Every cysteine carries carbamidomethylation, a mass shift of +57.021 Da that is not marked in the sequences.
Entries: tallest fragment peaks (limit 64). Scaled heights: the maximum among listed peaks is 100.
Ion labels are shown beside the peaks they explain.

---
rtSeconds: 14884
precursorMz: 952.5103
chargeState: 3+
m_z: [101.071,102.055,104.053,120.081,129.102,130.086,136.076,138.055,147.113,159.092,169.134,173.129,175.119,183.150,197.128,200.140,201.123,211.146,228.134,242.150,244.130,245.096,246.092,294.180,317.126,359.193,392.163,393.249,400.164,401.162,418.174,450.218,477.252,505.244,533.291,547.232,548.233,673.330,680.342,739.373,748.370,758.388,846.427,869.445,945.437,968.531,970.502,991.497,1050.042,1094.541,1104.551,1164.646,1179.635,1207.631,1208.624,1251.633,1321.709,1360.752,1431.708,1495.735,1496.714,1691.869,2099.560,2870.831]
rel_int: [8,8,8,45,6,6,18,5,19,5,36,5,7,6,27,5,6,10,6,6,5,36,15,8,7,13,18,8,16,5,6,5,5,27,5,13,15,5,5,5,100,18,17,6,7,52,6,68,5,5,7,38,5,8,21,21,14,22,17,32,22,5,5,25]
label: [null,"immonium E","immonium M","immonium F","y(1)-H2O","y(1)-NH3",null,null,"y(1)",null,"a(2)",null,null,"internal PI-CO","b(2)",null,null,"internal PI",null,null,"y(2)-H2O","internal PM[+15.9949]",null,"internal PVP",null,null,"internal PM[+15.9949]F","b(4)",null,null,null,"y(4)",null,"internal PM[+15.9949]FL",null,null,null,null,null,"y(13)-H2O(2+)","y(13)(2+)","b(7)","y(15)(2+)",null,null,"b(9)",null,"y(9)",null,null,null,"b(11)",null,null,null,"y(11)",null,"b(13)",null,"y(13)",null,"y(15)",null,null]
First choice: VPVPFSMPIPVPVPM[+15.9949]FLPTTLESTDK - fairly high, 90%
Modified residues: oxidation on M15
Molecular formula: C134H211N27O37S2
Error: +6.7 ppm
Source protein: Zinc finger MYM-type protein 3 (ZMYM3, Q14202)
Location: 886-911
Organism: Homo sapiens
Measured neutral mass: 2854.509 Da
Residues whose order the peaks leave open: V1-P2, V3-P4, F5-M7, P8-I9, P10-V11, P12-V13, P14-M15, F16-L17, P18-E22, S23-D25

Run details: Material from Homo sapiens was analysed. Sample conditions: material: cell line; strain: TOV112DR. Enzyme used for proteolysis: trypsin. Acquired with HCD fragmentation.